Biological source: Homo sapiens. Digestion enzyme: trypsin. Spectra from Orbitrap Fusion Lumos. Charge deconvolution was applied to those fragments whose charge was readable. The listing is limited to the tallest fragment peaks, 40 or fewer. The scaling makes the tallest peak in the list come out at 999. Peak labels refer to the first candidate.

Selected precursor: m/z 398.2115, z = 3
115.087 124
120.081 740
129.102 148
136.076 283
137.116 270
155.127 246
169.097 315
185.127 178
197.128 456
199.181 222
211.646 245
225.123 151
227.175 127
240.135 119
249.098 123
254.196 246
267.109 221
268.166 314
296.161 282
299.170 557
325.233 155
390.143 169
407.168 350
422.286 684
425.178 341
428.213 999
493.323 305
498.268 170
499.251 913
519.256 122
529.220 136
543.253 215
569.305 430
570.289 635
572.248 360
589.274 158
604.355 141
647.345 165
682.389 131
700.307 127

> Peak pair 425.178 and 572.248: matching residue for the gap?
The separation is 147.070, consistent with phenylalanine (F) at residue mass 147.068.

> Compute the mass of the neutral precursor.
The calculation (m/z − 1.00728) × 3 returns 1191.613 Da.

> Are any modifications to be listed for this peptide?
Yes. Present: a heavy SILAC label on K11.

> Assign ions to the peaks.
155.127 y1 +K(+8.01) | 254.196 y2 +V | 325.233 y3 +A | 422.286 y4 +P | 211.646 y4(2+) | 493.323 y5 +A | 267.109 b2 +EH | 425.178 b4 +SA | 572.248 b5 +F | 700.307 b6 +Q | 137.116 y1-H2O | 604.355 y6-NH3 | 249.098 b2-H2O | 407.168 b4-H2O | 240.135 int APA | 268.166 int PAV | 120.081 immonium F

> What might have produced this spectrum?
EHSAFQAPAVK(+8.01) - 99%

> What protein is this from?
Translocating chain-associated membrane protein 1 (TRAM1, Q15629), residues 325 to 335.

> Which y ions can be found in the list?
y1, y2, y3, y4 and y5.